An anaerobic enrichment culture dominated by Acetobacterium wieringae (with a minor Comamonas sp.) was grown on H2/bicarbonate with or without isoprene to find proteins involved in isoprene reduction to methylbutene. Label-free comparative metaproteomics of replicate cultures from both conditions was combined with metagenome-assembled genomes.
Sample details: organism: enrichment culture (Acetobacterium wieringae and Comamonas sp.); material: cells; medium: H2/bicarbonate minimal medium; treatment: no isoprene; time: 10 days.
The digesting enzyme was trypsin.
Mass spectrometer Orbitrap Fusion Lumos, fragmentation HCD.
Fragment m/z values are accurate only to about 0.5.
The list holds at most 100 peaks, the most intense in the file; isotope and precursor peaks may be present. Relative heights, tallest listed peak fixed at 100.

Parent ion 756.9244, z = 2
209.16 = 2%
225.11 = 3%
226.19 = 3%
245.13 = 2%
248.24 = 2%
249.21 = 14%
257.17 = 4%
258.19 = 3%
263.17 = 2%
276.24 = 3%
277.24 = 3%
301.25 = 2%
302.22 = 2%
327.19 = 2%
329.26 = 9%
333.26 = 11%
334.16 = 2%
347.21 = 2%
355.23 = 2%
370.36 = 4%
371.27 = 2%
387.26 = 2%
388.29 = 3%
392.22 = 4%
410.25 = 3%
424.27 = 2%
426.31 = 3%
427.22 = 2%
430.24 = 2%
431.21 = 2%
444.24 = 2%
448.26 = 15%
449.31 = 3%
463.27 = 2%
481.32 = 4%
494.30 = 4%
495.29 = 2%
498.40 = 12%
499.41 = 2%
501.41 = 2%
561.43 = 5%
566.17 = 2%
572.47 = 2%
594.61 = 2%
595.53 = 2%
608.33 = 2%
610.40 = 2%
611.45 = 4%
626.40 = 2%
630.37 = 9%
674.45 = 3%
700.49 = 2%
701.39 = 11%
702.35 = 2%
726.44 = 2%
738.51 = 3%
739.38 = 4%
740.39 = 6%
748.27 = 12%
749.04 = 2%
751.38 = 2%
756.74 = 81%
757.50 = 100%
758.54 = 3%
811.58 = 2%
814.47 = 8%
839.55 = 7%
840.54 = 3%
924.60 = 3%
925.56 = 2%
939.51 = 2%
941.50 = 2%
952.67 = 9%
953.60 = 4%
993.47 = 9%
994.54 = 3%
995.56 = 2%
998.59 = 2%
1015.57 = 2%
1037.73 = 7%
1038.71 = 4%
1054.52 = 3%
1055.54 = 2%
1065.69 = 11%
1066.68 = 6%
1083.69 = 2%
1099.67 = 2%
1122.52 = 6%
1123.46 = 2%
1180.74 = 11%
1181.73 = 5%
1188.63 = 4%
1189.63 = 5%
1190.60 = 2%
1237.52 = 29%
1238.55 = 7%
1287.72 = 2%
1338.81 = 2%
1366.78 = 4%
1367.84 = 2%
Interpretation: RLIDQGGVLLN[+0.9840]GEK
Reliability: 0.99
Modified residues: deamidation on N11; Intensity explained: 28%; Cleavages seen: 9 of 13; Precursor neutral mass: 1511.834 Da; Order not fixed by the main ion series: R1-D4
Fragment assignments:
- 276.24: y2
- 333.26: y3
- 387.26: y7^2
- 430.24: y4-H2O
- 448.26: y4
- 449.31: y4+i
- 481.32: b4-NH3
- 498.40: b4
- 499.41: b4+i
- 561.43: y5
- 608.33: b5-H2O
- 626.40: b5
- 674.45: y6
- 740.39: b7
- 748.27: precursor-H2O^2
- 811.58: a8
- 839.55: b8
- 840.54: b8+i
- 924.60: a9
- 952.67: b9
- 953.60: b9+i
- 998.59: y10-NH3
- 1015.57: y10
- 1037.73: a10
- 1065.69: b10
- 1066.68: b10+i
- 1180.74: b11
- 1181.73: b11+i
- 1366.78: b13
- 1367.84: b13+i